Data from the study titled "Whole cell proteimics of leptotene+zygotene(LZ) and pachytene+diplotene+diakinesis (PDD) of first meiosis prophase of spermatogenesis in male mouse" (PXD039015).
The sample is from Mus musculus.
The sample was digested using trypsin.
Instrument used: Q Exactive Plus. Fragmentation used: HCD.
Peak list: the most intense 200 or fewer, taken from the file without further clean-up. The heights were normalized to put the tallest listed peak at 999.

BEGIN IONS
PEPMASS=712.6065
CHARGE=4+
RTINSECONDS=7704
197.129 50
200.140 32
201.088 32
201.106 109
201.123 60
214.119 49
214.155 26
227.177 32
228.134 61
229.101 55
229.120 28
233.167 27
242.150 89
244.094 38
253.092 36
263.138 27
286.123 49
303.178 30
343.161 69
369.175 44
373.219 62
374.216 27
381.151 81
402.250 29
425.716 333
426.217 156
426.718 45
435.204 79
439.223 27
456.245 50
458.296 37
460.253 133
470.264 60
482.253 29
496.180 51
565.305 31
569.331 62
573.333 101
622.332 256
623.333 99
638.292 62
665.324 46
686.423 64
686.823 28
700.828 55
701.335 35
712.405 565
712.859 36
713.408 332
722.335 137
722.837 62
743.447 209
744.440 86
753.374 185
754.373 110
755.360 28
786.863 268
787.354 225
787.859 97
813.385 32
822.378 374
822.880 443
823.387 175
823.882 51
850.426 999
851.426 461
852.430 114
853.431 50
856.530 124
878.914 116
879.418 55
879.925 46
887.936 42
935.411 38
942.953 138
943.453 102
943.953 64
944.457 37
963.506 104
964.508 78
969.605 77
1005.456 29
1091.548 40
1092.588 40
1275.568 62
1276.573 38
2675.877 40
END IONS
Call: DQHDTFFLRDPAEALQLPMGYVQR - confident, 99%
Calculated mass: 2846.3810 Da; Protein's organism: Mus musculus; Observed mass: 2846.397 Da; Stretches of unproven order: D1-Q2, T5-D10, Q23-R24
Fragment ions: 200.140 = int VQ-28, 201.088 = int AE, 201.106 = int PM-28, 214.155 = int LQ-28, 228.134 = int VQ, 229.101 = int PM, 242.150 = int LQ, 244.094 = b2, 253.092 = int HD, 263.138 = int YV, 286.123 = int PMG, 303.178 = y2, 369.175 = int PAEA, 381.151 = b3, 402.250 = y3, 425.716 = y7^2+, 426.217 = y7^2+ iso1, 426.718 = y7^2+ iso2, 482.253 = y8^2+, 496.180 = b4, 565.305 = y4, 622.332 = y5, 623.333 = y5 iso1, 638.292 = b10^2+, 686.823 = b11^2+, 722.335 = b12^2+, 722.837 = b12^2+ iso1, 753.374 = y6, 754.373 = y6 iso1, 786.863 = b13^2+, 813.385 = b14-18^2+, 822.378 = b14^2+, 822.880 = b14^2+ iso1, 823.387 = b14^2+ iso2, 823.882 = b14^2+ iso3, 850.426 = y7, 851.426 = y7 iso1, 852.430 = y7 iso2, 853.431 = y7 iso3, 878.914 = b15^2+, 879.418 = b15^2+ iso1, 879.925 = b15^2+ iso2, 942.953 = b16^2+, 943.453 = b16^2+ iso1, 943.953 = b16^2+ iso2, 944.457 = b16^2+ iso3, 963.506 = y8, 964.508 = y8 iso1, 1275.568 = b10, 1276.573 = b10 iso1